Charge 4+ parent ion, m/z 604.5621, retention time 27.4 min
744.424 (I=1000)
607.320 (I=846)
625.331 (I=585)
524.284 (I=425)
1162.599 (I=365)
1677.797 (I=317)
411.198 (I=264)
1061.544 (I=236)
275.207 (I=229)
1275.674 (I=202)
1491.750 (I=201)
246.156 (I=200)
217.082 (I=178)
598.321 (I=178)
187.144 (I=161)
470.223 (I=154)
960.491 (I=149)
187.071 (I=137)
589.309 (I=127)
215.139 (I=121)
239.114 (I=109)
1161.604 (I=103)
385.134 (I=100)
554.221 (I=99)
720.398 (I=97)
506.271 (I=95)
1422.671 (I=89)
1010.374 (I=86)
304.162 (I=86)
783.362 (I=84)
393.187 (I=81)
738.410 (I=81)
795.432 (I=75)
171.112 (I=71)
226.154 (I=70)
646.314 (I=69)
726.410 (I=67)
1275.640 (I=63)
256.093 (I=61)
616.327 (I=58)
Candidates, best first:
* HTTAITIGESEITTTDPKEDKK | near certain, 99%
Modified residues: none
Elemental formula: C102H171N27O40
Share of listed intensity explained: 85%
Cleavages seen: 13 of 21
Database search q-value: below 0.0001
Source protein: Uncharacterized protein (SMACR_07569, A0A8S9A337)
Location: 47-68
Residues the ladder does not order: H1-T2, T3-A4, S10-E11, T15-D16, P17-D20
Labelled peaks:
internal IG 171.112
internal GE 187.071
internal IT-CO 187.144
internal IT 215.139
internal ES 217.082
internal PK 226.154
b2 239.114
y2 275.207
b6-H2O++ 304.162
b4-H2O 393.187
b4 411.198
internal DPKE 470.223
b5-H2O 506.271
b5 524.284
internal PKEDK 598.321
b6-H2O 607.320
b6 625.331
b7-H2O 720.398
y6-H2O 726.410
b7 738.410
y6 744.424
b8 795.432
y8 960.491
y9 1061.544
y10 1162.599
y11 1275.674
y13 1491.750
y15 1677.797

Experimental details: Derived from Sordaria macrospora. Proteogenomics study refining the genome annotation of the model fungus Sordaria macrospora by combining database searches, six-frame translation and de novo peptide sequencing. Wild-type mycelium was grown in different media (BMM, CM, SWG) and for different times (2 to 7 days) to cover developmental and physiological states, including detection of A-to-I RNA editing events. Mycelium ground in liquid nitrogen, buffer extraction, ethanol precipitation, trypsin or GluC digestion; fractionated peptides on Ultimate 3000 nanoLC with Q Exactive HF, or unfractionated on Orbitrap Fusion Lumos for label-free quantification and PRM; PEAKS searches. Recorded for this sample: strain: R19027 (wild type); genotype: wild type; genome: PRJNA391581; material: mycelium; time: 7 days; medium: BMM liquid medium; method: trypsin digestion, pH 8. Protein cleavage by trypsin.